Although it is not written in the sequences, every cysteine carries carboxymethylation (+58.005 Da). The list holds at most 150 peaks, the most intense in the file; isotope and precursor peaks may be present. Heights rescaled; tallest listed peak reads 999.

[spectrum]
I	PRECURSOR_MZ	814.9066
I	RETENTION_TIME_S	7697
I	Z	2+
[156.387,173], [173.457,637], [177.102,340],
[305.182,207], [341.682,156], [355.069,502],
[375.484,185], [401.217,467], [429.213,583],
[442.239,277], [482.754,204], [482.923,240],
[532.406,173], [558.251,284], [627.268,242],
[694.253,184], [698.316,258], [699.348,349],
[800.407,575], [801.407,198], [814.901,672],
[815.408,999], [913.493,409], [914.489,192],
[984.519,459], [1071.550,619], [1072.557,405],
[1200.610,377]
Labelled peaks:
* 305.182 = y3
* 442.239 = y4
* 699.348 = y6
* 800.407 = y7
* 913.493 = y8
* 984.519 = y9
* 1071.550 = y10
* 1200.610 = y11
* 429.213 = b4
* 558.251 = b5
* 627.268 = b6-H2O
* 698.316 = b7-H2O
* 401.217 = a4
* 814.901 = precursor²⁺
* 801.407 = y7 13C
* 815.408 = precursor²⁺ 13C
* 914.489 = y8 13C
* 1072.557 = y10 13C
Putative peptide: [-17.0265]-QLGFESALTWAHSAK - near certain
Formula: C75H109N19O22
Monoisotopic mass: 1627.7995 Da
Precursor mass error: -0.5 ppm
Explained intensity: 73%
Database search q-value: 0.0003
Precursor neutral mass: 1627.799 Da

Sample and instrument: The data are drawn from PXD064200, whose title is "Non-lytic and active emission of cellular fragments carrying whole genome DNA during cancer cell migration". This one is from Mus musculus. Peptides were generated by digestion with trypsin. The measurements were made on Orbitrap Fusion.